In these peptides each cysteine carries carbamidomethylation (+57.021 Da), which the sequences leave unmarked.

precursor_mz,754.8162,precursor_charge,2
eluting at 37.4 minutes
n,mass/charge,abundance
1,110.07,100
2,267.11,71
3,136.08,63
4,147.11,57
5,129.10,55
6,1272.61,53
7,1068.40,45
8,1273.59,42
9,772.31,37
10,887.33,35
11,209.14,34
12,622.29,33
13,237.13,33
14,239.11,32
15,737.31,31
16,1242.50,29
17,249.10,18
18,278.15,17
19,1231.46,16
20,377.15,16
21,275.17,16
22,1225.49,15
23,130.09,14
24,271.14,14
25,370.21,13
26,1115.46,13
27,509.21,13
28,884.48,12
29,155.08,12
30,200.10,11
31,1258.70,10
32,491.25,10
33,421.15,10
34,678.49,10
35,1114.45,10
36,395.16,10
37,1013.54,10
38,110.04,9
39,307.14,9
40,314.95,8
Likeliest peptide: HEQNIDCGGGYMK, probability 99%
Calculated mass: 1507.6184 Da
Precursor error: -0.4 ppm
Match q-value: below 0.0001
Neutral mass: 1507.618 Da
Stretches of unproven order: H1-E2, C7-G10
Annotated peaks: {"Imm-H": 110.07, "y1-H2O": 129.10, "y1-NH3": 130.09, "Imm-Y": 136.08, "y1": 147.11, "a2": 239.11, "b2-H2O": 249.10, "b2": 267.11, "y2": 278.15, "b3-H2O": 377.15, "b3": 395.16, "b4": 509.21, "b5": 622.29, "b6": 737.31, "y7": 772.31, "y8": 887.33, "b10": 1068.40, "y10": 1114.45, "y10 iso1": 1115.46, "y11-NH3": 1225.49, "b11": 1231.46, "y11": 1242.50}

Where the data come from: Taxonomy: Mytilus edulis. The peptides come from proteins digested with trypsin. MS/MS acquired on Q Exactive.